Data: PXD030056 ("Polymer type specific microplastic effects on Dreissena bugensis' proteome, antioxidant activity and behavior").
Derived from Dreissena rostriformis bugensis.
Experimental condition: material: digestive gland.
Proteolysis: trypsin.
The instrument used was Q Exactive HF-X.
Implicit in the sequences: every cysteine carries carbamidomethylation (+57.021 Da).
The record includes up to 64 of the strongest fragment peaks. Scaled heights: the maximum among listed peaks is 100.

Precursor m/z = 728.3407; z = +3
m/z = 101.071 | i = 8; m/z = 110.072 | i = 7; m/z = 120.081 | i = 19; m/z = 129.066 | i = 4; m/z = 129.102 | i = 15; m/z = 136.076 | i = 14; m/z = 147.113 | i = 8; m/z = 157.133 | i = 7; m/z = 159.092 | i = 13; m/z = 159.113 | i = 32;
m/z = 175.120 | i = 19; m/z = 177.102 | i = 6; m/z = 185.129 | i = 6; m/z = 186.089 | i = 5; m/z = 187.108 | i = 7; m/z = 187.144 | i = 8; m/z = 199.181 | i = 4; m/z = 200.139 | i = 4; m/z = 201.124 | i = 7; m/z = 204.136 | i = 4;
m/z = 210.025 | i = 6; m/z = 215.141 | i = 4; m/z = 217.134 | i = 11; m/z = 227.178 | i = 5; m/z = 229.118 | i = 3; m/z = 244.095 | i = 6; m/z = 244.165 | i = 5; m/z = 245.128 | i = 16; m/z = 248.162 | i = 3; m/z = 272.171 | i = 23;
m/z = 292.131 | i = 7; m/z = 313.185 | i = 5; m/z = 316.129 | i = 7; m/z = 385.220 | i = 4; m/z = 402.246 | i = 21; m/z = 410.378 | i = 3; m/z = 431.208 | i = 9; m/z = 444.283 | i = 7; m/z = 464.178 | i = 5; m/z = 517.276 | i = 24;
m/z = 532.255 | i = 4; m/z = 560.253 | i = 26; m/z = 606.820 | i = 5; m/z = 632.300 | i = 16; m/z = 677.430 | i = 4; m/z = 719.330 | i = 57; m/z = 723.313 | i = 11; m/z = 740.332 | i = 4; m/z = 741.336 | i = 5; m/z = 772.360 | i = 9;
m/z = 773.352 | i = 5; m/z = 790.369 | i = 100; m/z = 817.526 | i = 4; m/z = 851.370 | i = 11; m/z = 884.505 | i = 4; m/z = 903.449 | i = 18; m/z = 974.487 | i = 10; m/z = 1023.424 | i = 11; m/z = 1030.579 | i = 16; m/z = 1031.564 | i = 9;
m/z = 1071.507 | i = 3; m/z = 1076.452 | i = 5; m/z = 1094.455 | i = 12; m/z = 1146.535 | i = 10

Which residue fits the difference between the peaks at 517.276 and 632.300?
The distance between the peaks is 115.024, which fits the residue mass of aspartate (D), 115.027.

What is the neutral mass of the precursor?
From (m/z − 1.00728) × 3 we get 2182.000 Da.

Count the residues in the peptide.
19 residues long.

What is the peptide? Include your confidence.
1) SVPFWEYQGDAIASDDNIR (99%)

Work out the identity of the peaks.
175.120 -> y1; 402.246 -> y3; 517.276 -> y4; 632.300 -> y5; 719.330 -> y6; 790.369 -> y7; 903.449 -> y8; 974.487 -> y9; 1146.535 -> y11; 187.108 -> b2; 385.220 -> y3-17; 772.360 -> y7-18; 773.352 -> y7-17; 1071.507 -> y10-18; 159.113 -> a2; 157.133 -> int(AI-28); 185.129 -> int(AI); 186.089 -> int(QG); 217.134 -> int(PF-28); 244.095 -> int(GDA); 245.128 -> int(PF); 292.131 -> int(YQ); 316.129 -> int(WE); 431.208 -> int(PFW); 464.178 -> int(YQGD); 560.253 -> int(PFWE); 723.313 -> int(PFWEY); 851.370 -> int(PFWEYQ); 101.071 -> imm(Q); 120.081 -> imm(F); 136.076 -> imm(Y); 159.092 -> imm(W)